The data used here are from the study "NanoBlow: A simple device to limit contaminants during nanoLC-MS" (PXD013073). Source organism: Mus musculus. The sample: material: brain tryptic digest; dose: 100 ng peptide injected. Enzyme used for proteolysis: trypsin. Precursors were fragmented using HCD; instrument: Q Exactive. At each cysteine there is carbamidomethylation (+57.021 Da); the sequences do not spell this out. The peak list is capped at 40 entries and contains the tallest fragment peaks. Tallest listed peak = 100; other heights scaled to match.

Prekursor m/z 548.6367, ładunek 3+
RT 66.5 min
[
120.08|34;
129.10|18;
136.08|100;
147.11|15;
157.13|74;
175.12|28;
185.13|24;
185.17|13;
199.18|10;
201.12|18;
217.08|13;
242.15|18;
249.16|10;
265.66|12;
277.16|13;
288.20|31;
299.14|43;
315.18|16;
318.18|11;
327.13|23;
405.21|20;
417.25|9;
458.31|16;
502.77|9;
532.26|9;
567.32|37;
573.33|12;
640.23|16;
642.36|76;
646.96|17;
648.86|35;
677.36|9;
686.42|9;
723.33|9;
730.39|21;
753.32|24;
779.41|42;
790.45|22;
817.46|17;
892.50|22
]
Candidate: ALYYLQIHPQELR - near certain, 99%
Mods: none | Chemical formula: C77H118N20O20 | Mass error: +3.1 ppm | Bond coverage: 9 of 12 | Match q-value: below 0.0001 | From protein: DNA damage-binding protein 1 (Ddb1, Q3U1J4) | Position in protein: 515-527 | Observed mass: 1642.888 Da
Interpreted peaks: imm(Y) 136.08 | a2 157.13 | y1 175.12 | b2 185.13 | internal LQ 242.15 | internal LY-CO 249.16 | internal LY 277.16 | y2 288.20 | internal YY-CO 299.14 | internal YY 327.13 | internal YLQ 405.21 | y3 417.25 | y9^2 567.32 | y5 642.36 | y10^2 648.86 | y11^2 730.39 | y6 779.41 | y7 892.50